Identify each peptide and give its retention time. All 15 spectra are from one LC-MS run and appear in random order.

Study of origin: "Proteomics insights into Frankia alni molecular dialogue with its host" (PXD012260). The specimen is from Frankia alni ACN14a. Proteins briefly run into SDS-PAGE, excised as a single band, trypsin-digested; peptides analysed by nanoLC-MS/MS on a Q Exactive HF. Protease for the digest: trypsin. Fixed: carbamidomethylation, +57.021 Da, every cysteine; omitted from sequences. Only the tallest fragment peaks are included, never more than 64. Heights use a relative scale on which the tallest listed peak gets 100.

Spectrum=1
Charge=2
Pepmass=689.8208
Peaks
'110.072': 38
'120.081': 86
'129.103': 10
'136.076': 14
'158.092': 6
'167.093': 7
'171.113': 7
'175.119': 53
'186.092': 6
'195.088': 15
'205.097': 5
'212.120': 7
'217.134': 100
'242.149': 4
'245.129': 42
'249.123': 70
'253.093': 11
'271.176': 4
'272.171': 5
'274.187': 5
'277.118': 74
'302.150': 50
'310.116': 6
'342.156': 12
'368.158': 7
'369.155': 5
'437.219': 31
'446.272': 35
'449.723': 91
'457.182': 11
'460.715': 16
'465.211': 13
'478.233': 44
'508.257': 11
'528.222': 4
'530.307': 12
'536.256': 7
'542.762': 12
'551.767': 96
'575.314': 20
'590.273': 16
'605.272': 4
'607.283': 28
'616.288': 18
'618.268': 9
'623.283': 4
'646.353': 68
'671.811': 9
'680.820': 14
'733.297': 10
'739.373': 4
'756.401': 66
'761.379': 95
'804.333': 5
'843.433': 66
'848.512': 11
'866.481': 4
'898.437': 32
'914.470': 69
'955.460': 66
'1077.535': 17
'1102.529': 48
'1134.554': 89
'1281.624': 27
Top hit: FEFGHDAEGTLR, near certain, 99%
What each peak is:
imm(H): 110.072
imm(F): 120.081
y1-NH3: 158.092
internal GH-CO: 167.093
y1: 175.119
internal GH: 195.088
internal FG: 205.097
a2: 249.123
internal HD: 253.093
y2-NH3: 271.176
b2: 277.118
internal GHD: 310.116
internal FGH: 342.156
y4: 446.272
y8++: 449.723
internal FGHD: 457.182
y9++: 478.233
y10-H2O++: 542.762
y10++: 551.767
y5: 575.314
a5: 590.273
y11-H2O++: 607.283
y11++: 616.288
b5: 618.268
y6: 646.353
p-H2O++: 680.820
b6: 733.297
y7: 761.379
b7: 804.333
y8: 898.437
y9: 955.460
y10: 1102.529
Elution time: 34.3 minutes

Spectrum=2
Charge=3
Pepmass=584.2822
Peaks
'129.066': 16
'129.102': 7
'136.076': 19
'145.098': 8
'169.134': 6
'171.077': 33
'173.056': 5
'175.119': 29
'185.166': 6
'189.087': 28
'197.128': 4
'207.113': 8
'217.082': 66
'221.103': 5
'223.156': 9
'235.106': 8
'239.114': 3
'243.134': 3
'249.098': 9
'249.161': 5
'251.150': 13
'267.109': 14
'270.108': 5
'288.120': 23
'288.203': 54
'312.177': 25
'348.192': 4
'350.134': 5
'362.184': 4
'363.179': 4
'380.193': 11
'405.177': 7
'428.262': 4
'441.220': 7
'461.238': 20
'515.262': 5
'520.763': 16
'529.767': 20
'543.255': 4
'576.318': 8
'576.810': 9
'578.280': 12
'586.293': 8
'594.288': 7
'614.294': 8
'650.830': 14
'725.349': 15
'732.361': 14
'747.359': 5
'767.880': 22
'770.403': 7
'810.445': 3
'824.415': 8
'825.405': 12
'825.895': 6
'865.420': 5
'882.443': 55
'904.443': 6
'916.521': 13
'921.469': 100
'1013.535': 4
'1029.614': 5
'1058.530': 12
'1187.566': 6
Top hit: TDAYLEHPVFHEHR, near certain, 99%
What each peak is:
imm(Y): 136.076
internal PV-CO: 169.134
y1: 175.119
a2: 189.087
internal PV: 197.128
internal AY-CO: 207.113
b2: 217.082
internal AY: 235.106
internal EH-CO: 239.114
internal LE: 243.134
internal EH-H2O: 249.098
internal EH: 267.109
b3-H2O: 270.108
b3: 288.120
y2: 312.177
internal AYL: 348.192
internal DAY: 350.134
internal LEH-H2O: 362.184
y5++: 363.179
internal LEH: 380.193
y3: 441.220
y7++: 461.238
y8-H2O++: 520.763
y8++: 529.767
internal YLEH: 543.255
y4: 578.280
y9++: 594.288
y10++: 650.830
y5: 725.349
y11++: 732.361
internal PVFHEH: 747.359
y12++: 767.880
y6: 824.415
y7-NH3: 904.443
y7: 921.469
y8: 1058.530
y9: 1187.566
Elution time: 23.8 minutes

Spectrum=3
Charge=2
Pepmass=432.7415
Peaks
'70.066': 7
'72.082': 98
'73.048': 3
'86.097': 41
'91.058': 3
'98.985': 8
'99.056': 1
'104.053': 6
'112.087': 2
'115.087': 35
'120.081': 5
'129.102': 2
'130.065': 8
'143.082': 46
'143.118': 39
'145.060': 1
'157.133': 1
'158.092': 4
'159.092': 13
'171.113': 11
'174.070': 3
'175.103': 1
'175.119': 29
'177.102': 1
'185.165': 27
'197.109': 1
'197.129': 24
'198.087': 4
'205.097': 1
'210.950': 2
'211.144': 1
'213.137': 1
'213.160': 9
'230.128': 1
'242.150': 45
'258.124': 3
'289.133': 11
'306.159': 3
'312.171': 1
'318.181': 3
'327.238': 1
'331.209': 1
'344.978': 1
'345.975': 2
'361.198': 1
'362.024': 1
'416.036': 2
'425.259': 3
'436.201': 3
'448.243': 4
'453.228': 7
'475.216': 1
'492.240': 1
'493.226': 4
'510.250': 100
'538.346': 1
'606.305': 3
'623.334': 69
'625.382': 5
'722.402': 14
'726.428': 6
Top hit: AAVLGFMR, near certain, 99%
What each peak is:
imm(V): 72.082
imm(L/I): 86.097
imm(M): 104.053
imm(R-NH3): 112.087
a2: 115.087
imm(F): 120.081
b2: 143.082
y1-NH3: 158.092
y1: 175.119
internal GF-CO: 177.102
internal VL-CO: 185.165
internal GF: 205.097
internal VL: 213.160
b3: 242.150
y2-NH3: 289.133
y2: 306.159
y5++: 312.171
internal LGF: 318.181
y3-NH3: 436.201
y3: 453.228
y4-H2O: 492.240
y4-NH3: 493.226
y4: 510.250
y5-NH3: 606.305
y5: 623.334
y6: 722.402
Likely co-fragmented peptide: GLGSAWTSLHLR (3+, m/z 433.24): b2 171.113, y3 425.259, y4 538.346, y5 625.382, y6 726.428
Elution time: 45.3 minutes

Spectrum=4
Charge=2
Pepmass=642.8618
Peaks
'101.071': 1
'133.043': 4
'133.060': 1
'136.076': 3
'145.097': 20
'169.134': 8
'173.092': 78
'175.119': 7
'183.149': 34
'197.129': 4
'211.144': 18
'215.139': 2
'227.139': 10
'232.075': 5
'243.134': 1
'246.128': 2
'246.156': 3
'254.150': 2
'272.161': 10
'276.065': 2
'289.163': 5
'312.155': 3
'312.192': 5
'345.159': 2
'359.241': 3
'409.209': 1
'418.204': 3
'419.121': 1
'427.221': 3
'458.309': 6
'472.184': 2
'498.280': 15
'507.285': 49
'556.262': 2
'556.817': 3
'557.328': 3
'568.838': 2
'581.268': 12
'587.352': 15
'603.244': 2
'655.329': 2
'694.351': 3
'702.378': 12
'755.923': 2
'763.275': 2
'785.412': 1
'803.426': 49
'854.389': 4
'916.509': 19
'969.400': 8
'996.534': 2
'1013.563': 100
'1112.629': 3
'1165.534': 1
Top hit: TAVPLTDEVIAR, near certain, 99%
What each peak is:
a2: 145.097
internal VP-CO: 169.134
b2: 173.092
y1: 175.119
internal PL-CO: 183.149
internal VP: 197.129
internal PL: 211.144
internal LT: 215.139
y2: 246.156
b3-H2O: 254.150
b3: 272.161
internal PLT: 312.192
y3: 359.241
internal PLTD: 427.221
y4: 458.309
y9-H2O++: 498.280
y9++: 507.285
internal PLTDE: 556.262
y10++: 556.817
y5: 587.352
internal PLTDEV: 655.329
y6: 702.378
y7-H2O: 785.412
y7: 803.426
y8: 916.509
y9-NH3: 996.534
y9: 1013.563
y10: 1112.629
Elution time: 43.6 minutes

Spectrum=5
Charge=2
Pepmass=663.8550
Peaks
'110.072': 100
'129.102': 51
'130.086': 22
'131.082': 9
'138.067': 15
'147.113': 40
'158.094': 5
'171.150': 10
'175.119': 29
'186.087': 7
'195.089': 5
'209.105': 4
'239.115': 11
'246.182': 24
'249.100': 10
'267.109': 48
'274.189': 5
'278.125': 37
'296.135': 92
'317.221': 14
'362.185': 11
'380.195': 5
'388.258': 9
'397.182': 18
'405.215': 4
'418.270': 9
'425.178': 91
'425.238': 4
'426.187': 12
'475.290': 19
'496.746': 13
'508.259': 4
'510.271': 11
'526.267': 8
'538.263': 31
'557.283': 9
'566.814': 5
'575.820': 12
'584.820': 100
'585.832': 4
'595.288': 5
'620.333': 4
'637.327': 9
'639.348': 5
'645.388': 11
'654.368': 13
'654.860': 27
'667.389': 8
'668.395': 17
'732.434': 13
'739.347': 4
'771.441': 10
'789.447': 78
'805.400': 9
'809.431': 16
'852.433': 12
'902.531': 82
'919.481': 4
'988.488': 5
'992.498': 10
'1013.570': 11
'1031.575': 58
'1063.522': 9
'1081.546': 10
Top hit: SAHELGSGLGTAVK, near certain, 99%
What each peak is:
imm(H): 110.072
y1-H2O: 129.102
y1-NH3: 130.086
a2: 131.082
y1: 147.113
internal AH: 209.105
internal HE-CO: 239.115
y2: 246.182
internal HE-H2O: 249.100
internal HE: 267.109
b3-H2O: 278.125
b3: 296.135
y3: 317.221
internal HEL-H2O: 362.185
internal HEL: 380.195
a4: 397.182
y4: 418.270
b4: 425.178
y5: 475.290
b11-H2O++: 496.746
a5: 510.271
b5: 538.263
y12-H2O++: 575.820
y12++: 584.820
b6: 595.288
y13++: 620.333
y7: 645.388
p-H2O++: 654.860
y8: 732.434
b8: 739.347
y9-H2O: 771.441
y9: 789.447
b9: 852.433
y10: 902.531
b11-H2O: 992.498
y11-H2O: 1013.570
y11: 1031.575
b12-H2O: 1063.522
b12: 1081.546
Elution time: 24.4 minutes

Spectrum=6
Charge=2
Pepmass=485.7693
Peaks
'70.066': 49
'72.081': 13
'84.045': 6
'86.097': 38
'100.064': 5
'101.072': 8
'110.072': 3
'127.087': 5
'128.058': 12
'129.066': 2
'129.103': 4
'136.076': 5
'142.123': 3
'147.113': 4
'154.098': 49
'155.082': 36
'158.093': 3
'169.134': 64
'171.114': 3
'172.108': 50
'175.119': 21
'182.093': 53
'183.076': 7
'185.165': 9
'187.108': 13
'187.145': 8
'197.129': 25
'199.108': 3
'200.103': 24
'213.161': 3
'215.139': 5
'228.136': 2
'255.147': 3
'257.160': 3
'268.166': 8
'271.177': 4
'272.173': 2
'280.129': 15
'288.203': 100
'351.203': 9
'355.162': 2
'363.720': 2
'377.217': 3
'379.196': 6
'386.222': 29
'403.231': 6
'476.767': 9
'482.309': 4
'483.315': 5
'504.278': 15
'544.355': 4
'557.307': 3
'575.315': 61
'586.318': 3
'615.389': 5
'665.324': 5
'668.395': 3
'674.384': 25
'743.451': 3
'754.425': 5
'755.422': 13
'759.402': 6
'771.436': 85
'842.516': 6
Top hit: QAPVATDLR, near certain, 99%
What each peak is:
imm(P): 70.066
imm(V): 72.081
imm(Q-NH3): 84.045
imm(L/I): 86.097
a1: 101.072
y1-NH3: 158.093
internal PV-CO: 169.134
internal VA: 171.114
a2: 172.108
y1: 175.119
b2-H2O: 182.093
b2-NH3: 183.076
internal PV: 197.129
b2: 200.103
internal APV: 268.166
y2-NH3: 271.177
b3-NH3: 280.129
y2: 288.203
y7-H2O++: 377.217
b4-NH3: 379.196
y7++: 386.222
y3: 403.231
p-H2O++: 476.767
y4: 504.278
y5-H2O: 557.307
y5: 575.315
b7-H2O: 665.324
y6: 674.384
y7: 771.436
Elution time: 24.4 minutes

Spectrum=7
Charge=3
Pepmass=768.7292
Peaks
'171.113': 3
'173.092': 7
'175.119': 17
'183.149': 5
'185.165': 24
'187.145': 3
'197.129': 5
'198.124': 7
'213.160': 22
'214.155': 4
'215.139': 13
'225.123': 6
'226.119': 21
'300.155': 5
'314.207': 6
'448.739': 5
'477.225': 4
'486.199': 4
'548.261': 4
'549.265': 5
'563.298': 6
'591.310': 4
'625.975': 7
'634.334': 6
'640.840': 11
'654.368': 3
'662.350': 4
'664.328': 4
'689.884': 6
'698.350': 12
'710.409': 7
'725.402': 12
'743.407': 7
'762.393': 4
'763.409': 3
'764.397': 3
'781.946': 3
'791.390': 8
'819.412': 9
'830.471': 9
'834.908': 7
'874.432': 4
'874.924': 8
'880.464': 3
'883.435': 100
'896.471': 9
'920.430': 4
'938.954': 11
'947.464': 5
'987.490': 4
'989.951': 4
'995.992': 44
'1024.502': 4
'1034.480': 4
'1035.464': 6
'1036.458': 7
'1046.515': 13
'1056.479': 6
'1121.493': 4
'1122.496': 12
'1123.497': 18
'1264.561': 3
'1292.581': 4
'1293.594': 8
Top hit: VITPQPSWDVAVDADELHRR, near certain, 99%
What each peak is:
internal VA: 171.113
y1: 175.119
a2: 185.165
internal IT-CO: 187.145
internal IT-H2O: 197.129
internal PQ-CO: 198.124
b2: 213.160
internal IT: 215.139
internal PQ: 226.119
b3: 314.207
y7++: 448.739
internal PSWD: 486.199
y10++: 591.310
y11++: 640.840
y17+++: 664.328
y12++: 698.350
y5: 710.409
y13++: 791.390
y14++: 834.908
y15-H2O++: 874.432
y15-NH3++: 874.924
y15++: 883.435
y7: 896.471
y16-NH3++: 938.954
y16++: 947.464
b18++: 987.490
y17++: 995.992
b9: 1024.502
y18++: 1046.515
Likely co-fragmented peptide: ELGLSDEELAACAR (2+, m/z 767.37): b3 300.155, y4 477.225, y5 548.261, y10 1121.493
Elution time: 44.4 minutes

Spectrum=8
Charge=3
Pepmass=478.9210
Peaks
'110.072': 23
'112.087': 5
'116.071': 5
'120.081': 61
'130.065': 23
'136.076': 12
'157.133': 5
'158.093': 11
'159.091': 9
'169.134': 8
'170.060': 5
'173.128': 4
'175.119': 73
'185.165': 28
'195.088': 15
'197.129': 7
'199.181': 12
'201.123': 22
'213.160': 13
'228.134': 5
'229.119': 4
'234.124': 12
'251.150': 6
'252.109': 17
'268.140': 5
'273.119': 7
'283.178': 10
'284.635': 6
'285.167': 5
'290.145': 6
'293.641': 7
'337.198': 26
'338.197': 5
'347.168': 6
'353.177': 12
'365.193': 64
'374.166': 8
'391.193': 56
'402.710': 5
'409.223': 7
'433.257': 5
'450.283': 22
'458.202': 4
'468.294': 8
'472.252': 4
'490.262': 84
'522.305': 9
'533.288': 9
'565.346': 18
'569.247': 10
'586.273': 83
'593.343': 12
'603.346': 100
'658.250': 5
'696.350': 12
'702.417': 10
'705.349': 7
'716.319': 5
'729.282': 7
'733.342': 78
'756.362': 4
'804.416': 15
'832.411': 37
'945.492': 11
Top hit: QRWDFVLVTDR, near certain, 99%
What each peak is:
imm(R-NH3): 112.087
imm(F): 120.081
y1-NH3: 158.093
imm(W): 159.091
internal VT-CO: 173.128
y1: 175.119
internal VL-CO: 185.165
internal VT: 201.123
internal VL: 213.160
b2-NH3: 268.140
y2-NH3: 273.119
b4-H2O++: 284.635
b2: 285.167
y2: 290.145
b4++: 293.641
y3-NH3: 374.166
y3: 391.193
y4-H2O: 472.252
y4: 490.262
b4-NH3: 569.247
b4: 586.273
y5: 603.346
y6: 702.417
a5: 705.349
b5-NH3: 716.319
b5: 733.342
a6: 804.416
b6: 832.411
b7: 945.492
Elution time: 49.5 minutes

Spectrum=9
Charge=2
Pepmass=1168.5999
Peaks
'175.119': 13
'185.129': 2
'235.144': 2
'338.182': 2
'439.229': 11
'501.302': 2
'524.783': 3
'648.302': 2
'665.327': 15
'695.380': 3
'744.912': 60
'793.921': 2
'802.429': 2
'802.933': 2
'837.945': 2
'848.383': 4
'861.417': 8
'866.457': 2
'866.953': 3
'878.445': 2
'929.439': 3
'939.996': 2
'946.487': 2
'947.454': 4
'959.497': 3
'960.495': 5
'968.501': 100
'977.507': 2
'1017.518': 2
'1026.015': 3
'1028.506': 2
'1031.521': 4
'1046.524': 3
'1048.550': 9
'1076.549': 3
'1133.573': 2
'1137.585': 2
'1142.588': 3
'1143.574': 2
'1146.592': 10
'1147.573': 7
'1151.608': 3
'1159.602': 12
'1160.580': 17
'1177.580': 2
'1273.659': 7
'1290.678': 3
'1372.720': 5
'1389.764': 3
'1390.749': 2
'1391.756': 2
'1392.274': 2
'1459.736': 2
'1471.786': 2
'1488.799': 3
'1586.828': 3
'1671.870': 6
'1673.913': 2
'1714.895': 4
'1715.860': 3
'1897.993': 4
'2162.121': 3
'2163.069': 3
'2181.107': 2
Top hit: ALTDGFGADVVIEAVGRPETYR, near certain, 99%
What each peak is:
y1: 175.119
b2: 185.129
y2: 338.182
y3: 439.229
y5-NH3: 648.302
y5: 665.327
y12++: 695.380
y13++: 744.912
y14-NH3++: 793.921
y14++: 802.429
y14++ M+1: 802.933
y15++: 837.945
b9: 848.383
y7-NH3: 861.417
y16++: 866.457
y16++ M+1: 866.953
y7: 878.445
b10-H2O: 929.439
y17++: 939.996
b10: 947.454
y8-H2O: 959.497
y8-NH3: 960.495
y18++: 968.501
y8: 977.507
y19-NH3++: 1017.518
y19++: 1026.015
b11-H2O: 1028.506
y9-NH3: 1031.521
b11: 1046.524
y9: 1048.550
y20++: 1076.549
b12: 1159.602
y10-NH3: 1160.580
y10: 1177.580
y11-NH3: 1273.659
y11: 1290.678
y12-NH3: 1372.720
y12: 1389.764
y13-NH3: 1471.786
y13: 1488.799
y14-NH3: 1586.828
b17: 1671.870
y16-NH3: 1714.895
b19: 1897.993
Elution time: 55.2 minutes

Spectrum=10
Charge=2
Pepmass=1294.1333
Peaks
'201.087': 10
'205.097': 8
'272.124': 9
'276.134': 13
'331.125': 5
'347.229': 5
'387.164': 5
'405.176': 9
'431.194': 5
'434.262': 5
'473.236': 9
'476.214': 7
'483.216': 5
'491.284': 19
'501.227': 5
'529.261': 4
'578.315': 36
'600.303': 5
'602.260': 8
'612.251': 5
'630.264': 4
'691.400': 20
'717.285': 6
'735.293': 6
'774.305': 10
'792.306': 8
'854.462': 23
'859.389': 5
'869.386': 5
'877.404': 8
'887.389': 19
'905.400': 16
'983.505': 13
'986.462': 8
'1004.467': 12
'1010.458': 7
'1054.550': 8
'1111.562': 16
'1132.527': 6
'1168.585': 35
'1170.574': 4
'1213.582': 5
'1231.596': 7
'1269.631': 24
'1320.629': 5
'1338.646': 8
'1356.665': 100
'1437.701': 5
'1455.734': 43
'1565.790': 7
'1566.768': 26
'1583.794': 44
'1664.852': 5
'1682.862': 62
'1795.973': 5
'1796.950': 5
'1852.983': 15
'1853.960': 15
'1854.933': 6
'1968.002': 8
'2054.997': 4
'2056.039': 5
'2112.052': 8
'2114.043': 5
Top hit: GFAEAGSDGIVQVSTGGAEYLSGSTVK, near certain, 99%
What each peak is:
internal AE: 201.087
b2: 205.097
internal AEA: 272.124
b3: 276.134
internal AGSD: 331.125
y3: 347.229
b4-H2O: 387.164
b4: 405.176
y4: 434.262
b5: 476.214
y5: 491.284
y6: 578.315
b7-H2O: 602.260
y7: 691.400
b8-H2O: 717.285
b8: 735.293
b9-H2O: 774.305
y8: 854.462
a10: 877.404
b10-H2O: 887.389
b10: 905.400
y9: 983.505
b11-H2O: 986.462
b11: 1004.467
y10: 1054.550
y11: 1111.562
b12: 1132.527
y12: 1168.585
b13-H2O: 1213.582
b13: 1231.596
y13: 1269.631
y14-H2O: 1338.646
y14: 1356.665
y15: 1455.734
y16-H2O: 1565.790
y16-NH3: 1566.768
y16: 1583.794
y17-H2O: 1664.852
y17: 1682.862
y20: 1968.002
y22: 2112.052
Elution time: 53.5 minutes

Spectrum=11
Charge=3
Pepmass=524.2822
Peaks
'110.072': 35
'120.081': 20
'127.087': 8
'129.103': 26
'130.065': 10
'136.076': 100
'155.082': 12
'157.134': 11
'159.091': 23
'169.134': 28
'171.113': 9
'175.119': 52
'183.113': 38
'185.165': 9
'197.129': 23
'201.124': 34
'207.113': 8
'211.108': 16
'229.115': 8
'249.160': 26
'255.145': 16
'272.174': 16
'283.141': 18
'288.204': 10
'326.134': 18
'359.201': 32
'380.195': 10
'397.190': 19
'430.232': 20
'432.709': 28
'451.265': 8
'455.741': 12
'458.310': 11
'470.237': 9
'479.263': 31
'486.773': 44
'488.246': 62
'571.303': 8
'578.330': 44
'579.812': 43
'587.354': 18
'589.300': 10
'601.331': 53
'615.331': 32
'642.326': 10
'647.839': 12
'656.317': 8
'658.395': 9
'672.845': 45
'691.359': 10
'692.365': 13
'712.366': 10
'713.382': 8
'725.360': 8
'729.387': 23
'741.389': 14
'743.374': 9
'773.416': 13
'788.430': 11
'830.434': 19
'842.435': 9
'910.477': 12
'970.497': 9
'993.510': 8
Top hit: VPPGQVYTQIESPR, very likely, 90%
What each peak is:
internal PG-CO: 127.087
imm(Y): 136.076
internal PG: 155.082
a2: 169.134
y1: 175.119
b2: 197.129
y2-NH3: 255.145
y2: 272.174
internal PGQ: 283.141
y3: 359.201
internal PPGQ: 380.195
a5: 451.265
y4-H2O: 470.237
b5: 479.263
y4: 488.246
b6: 578.330
y5: 601.331
internal PPGQVY: 642.326
y6-NH3: 712.366
y6: 729.387
b7: 741.389
y7: 830.434
b8: 842.435
b9: 970.497
y8: 993.510
Elution time: 36.8 minutes

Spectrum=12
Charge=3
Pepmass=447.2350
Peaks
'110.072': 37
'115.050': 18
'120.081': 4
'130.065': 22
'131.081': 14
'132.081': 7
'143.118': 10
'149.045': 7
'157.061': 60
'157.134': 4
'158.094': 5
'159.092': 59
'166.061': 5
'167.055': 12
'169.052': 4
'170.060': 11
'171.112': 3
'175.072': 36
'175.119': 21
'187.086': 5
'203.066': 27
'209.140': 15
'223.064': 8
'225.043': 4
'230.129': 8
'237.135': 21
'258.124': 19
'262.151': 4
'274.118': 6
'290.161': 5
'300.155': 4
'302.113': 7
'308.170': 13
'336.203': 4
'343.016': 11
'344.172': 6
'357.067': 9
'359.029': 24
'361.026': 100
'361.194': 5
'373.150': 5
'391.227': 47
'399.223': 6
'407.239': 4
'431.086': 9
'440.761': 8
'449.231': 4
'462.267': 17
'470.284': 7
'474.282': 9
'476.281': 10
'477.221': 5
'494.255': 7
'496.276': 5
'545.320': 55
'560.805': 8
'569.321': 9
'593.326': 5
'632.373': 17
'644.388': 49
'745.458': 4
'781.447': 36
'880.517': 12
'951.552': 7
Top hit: SDWAVHVALWR, near certain, 99%
What each peak is:
imm(H): 110.072
internal AV-CO: 143.118
y1-NH3: 158.094
imm(W): 159.092
internal AV: 171.112
a2: 175.072
y1: 175.119
b2: 203.066
internal VH-CO: 209.140
internal WA-CO: 230.129
internal VH: 237.135
internal WA: 258.124
internal DW-CO: 274.118
internal DW: 302.113
internal AVH: 308.170
internal VHV: 336.203
y2-NH3: 344.172
y2: 361.194
internal DWA: 373.150
y6++: 391.227
internal AVHV: 407.239
y7++: 440.761
y3: 474.282
y8++: 476.281
internal WAVH: 494.255
y4: 545.320
y9-NH3++: 560.805
y9++: 569.321
y5: 644.388
y6: 781.447
y7: 880.517
y8: 951.552
Elution time: 51.6 minutes

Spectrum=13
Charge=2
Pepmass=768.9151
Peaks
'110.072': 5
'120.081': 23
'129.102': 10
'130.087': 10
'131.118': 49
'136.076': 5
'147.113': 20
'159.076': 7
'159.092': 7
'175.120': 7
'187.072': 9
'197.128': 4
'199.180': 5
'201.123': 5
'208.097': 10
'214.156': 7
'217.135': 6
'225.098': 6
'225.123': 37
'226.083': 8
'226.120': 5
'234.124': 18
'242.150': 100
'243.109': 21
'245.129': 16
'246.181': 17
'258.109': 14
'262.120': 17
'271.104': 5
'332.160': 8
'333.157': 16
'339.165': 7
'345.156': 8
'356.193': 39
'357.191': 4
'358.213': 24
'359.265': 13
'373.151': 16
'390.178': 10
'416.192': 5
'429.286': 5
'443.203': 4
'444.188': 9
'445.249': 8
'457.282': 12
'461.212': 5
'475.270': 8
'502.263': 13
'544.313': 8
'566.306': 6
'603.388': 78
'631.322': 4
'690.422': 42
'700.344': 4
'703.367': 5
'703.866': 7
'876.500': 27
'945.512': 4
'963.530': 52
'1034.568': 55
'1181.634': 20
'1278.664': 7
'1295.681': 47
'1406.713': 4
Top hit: IQNFASWSPFLVK, near certain, 99%
What each peak is:
imm(F): 120.081
y1-H2O: 129.102
y1-NH3: 130.087
y1: 147.113
internal AS: 159.076
imm(W): 159.092
a2: 214.156
internal PF-CO: 217.135
b2-NH3: 225.123
internal NF-CO: 234.124
b2: 242.150
internal QN: 243.109
internal PF: 245.129
y2: 246.181
internal NF: 262.120
internal SPF: 332.160
internal NFA: 333.157
b3-NH3: 339.165
internal ASW: 345.156
b3: 356.193
internal PFL: 358.213
y3: 359.265
internal QNF: 390.178
internal PFLV: 457.282
internal QNFA: 461.212
y5: 603.388
y6: 690.422
y12-H2O++: 703.367
y12-NH3++: 703.866
y7: 876.500
y8-H2O: 945.512
y8: 963.530
y9: 1034.568
y10: 1181.634
y11: 1295.681
y12-NH3: 1406.713
Elution time: 57.0 minutes

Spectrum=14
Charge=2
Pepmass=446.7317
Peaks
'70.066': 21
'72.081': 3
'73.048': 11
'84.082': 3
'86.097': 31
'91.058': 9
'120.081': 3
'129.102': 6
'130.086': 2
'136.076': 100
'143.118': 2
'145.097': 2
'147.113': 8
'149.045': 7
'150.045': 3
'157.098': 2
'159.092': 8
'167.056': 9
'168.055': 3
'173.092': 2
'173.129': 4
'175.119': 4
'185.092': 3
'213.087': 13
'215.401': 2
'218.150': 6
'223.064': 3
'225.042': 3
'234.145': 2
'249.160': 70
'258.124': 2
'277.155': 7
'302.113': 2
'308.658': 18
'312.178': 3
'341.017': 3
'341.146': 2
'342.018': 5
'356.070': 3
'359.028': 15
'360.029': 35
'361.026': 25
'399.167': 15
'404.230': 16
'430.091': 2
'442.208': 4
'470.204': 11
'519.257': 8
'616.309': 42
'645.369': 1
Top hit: YLPDWAK, near certain, 99%
What each peak is:
imm(P): 70.066
imm(K-NH3): 84.082
imm(L/I): 86.097
y1-H2O: 129.102
y1-NH3: 130.086
imm(Y): 136.076
y1: 147.113
imm(W): 159.092
internal PD-CO: 185.092
internal PD: 213.087
y2: 218.150
a2: 249.160
internal WA: 258.124
b2: 277.155
internal DW: 302.113
y5++: 308.658
internal PDW: 399.167
y3: 404.230
internal PDWA: 470.204
y4: 519.257
y5: 616.309
Elution time: 39.8 minutes

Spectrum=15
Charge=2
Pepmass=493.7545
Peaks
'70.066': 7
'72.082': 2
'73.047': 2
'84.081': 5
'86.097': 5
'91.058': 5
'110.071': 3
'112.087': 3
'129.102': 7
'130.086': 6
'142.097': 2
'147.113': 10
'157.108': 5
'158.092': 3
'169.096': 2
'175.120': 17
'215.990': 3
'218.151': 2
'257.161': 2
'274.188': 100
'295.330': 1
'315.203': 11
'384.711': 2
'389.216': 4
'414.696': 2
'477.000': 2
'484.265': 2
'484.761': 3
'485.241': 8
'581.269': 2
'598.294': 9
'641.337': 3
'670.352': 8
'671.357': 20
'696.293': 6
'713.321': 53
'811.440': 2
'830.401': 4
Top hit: RTAGPDDVR, near certain, 99%
What each peak is:
imm(P): 70.066
imm(V): 72.082
imm(R-NH3): 112.087
y1-H2O: 157.108
y1-NH3: 158.092
y1: 175.120
y2-NH3: 257.161
y2: 274.188
y3: 389.216
p-NH3++: 485.241
b6-NH3: 581.269
b6: 598.294
b7-NH3: 696.293
b7: 713.321
y8: 830.401
Elution time: 8.6 minutes